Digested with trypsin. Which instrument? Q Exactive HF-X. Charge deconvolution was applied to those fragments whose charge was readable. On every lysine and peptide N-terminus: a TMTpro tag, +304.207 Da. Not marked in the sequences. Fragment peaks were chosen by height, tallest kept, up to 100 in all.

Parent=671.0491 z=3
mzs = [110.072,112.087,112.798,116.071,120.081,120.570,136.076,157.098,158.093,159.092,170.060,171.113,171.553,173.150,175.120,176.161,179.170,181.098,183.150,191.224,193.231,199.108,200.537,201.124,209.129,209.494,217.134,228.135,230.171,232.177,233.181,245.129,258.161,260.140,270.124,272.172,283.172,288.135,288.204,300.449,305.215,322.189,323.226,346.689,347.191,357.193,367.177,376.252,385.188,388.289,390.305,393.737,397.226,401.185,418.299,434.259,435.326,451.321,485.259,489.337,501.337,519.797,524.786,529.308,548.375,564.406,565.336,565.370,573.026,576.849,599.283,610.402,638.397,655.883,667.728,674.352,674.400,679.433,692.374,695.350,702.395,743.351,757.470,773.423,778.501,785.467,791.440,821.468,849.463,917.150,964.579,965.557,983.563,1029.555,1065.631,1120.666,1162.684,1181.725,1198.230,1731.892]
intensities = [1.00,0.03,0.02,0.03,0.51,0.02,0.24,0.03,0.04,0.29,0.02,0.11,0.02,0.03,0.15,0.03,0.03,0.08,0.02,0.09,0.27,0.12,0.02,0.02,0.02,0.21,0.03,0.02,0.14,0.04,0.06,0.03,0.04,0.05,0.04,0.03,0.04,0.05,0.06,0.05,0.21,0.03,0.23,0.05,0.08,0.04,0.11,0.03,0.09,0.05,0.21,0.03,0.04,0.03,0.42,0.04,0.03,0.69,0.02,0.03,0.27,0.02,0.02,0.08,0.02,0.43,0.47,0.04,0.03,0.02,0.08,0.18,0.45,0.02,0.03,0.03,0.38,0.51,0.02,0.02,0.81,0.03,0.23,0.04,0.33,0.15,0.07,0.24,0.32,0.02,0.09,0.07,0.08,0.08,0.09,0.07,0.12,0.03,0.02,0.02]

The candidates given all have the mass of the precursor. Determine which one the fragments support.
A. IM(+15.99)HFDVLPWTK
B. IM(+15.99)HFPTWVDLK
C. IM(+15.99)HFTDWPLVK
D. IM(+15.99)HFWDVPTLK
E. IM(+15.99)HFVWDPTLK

Answer: B
The number of matched b and y ions is 6 for A, 11 for B, 6 for C, 7 for D and 7 for E.

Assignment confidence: 99%
Fragment annotation: 110.072 [imm(H)] | 120.081 [imm(F)] | 159.092 [imm(W)] | 171.113 [int(PT-CO)] | 181.098 [int(PT-H2O)] | 199.108 [int(PT)] | 217.134 [int(FP-CO)] | 245.129 [int(FP)] | 260.140 [int(TW-CO)] | 270.124 [int(TW-H2O)] | 288.135 [int(TW)] | 305.215 [intact tag] | 367.177 [int(PTW-H2O)] | 385.188 [int(PTW)] | 390.305 [a_1] | 401.185 [int(WVD)] | 418.299 [b_1] | 451.321 [y_1] | 501.337 [b_2-CH4SO] | 564.406 [y_2] | 565.336 [b_2] | 599.283 [int(PTWVD)] | 638.397 [b_3-CH4SO] | 674.400 [a_3] | 679.433 [y_3] | 702.395 [b_3] | 778.501 [y_4] | 785.467 [b_4-CH4SO] | 821.468 [a_4] | 849.463 [b_4] | 964.579 [y_5] | 983.563 [b_6-CH4SO] | 1029.555 [b_6-H2O] | 1065.631 [y_6] | 1162.684 [y_7]